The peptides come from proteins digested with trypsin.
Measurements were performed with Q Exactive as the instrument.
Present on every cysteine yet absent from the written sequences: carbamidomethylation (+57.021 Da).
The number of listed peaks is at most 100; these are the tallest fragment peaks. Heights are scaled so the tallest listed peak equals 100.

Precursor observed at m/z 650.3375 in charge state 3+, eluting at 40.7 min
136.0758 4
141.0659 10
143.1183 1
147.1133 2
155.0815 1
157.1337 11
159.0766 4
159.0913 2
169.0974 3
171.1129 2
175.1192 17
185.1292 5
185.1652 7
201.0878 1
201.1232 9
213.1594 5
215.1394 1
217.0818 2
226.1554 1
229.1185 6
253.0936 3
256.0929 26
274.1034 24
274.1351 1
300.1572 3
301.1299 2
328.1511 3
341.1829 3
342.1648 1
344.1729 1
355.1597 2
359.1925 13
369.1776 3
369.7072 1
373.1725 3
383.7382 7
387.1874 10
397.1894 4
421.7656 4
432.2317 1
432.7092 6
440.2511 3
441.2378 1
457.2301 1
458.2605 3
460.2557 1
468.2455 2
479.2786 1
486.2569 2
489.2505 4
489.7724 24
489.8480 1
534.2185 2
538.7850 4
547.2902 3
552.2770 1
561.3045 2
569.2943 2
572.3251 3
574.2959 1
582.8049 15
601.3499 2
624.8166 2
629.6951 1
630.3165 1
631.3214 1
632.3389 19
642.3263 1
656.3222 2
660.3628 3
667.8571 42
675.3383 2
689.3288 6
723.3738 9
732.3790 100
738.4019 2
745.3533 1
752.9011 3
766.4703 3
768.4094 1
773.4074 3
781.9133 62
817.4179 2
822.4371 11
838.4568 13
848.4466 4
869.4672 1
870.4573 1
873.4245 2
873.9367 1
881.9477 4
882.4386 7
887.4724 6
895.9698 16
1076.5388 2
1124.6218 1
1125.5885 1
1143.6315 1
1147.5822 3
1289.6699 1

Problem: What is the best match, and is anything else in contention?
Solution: GTDLVEAVADRPGVHAWR
Confidence in the match: near certain, 99%

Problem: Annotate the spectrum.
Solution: 141.0659 b(2)-H2O | 143.1183 internal-AV-CO | 155.0815 internal-PG | 159.0766 b(2) | 159.0913 immonium W | 171.1129 internal-AV | 175.1192 y(1) | 185.1652 internal-LV-CO | 201.0878 internal-EA | 201.1232 internal-DL-CO | 213.1594 internal-LV | 217.0818 internal-TD | 229.1185 internal-DL | 256.0929 b(3)-H2O | 274.1034 b(3) | 300.1572 internal-VEA | 344.1729 y(2)-NH3 | 359.1925 a(4) | 369.1776 b(4)-H2O | 387.1874 b(4) | 432.2317 y(3) | 457.2301 internal-DLVE | 458.2605 a(5) | 468.2455 b(5)-H2O | 486.2569 b(5) | 489.7724 y(8)^2 | 547.2902 y(9)^2 | 569.2943 y(4) | 574.2959 y(10)-NH3^2 | 582.8049 y(10)^2 | 632.3389 y(11)^2 | 667.8571 y(12)^2 | 723.3738 y(13)-H2O^2 | 732.3790 y(13)^2 | 773.4074 y(14)-NH3^2 | 781.9133 y(14)^2 | 822.4371 y(7) | 838.4568 y(15)^2 | 895.9698 y(16)^2 | 1076.5388 y(9)-NH3 | 1147.5822 y(10)-NH3

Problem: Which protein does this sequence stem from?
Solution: Peptidase E (FRAAL5155, Q0RFF0), residues 308 to 325.

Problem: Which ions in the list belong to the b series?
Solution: b2, b3, b4 and b5.

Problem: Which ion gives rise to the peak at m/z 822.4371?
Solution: That's y(7) at m/z 822.4371, in other words the last 7 residues (PGVHAWR), charge 1+.

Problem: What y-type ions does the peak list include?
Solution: y1, y3, y4, y7, y8, y9, y10, y11, y12, y13, y14, y15 and y16.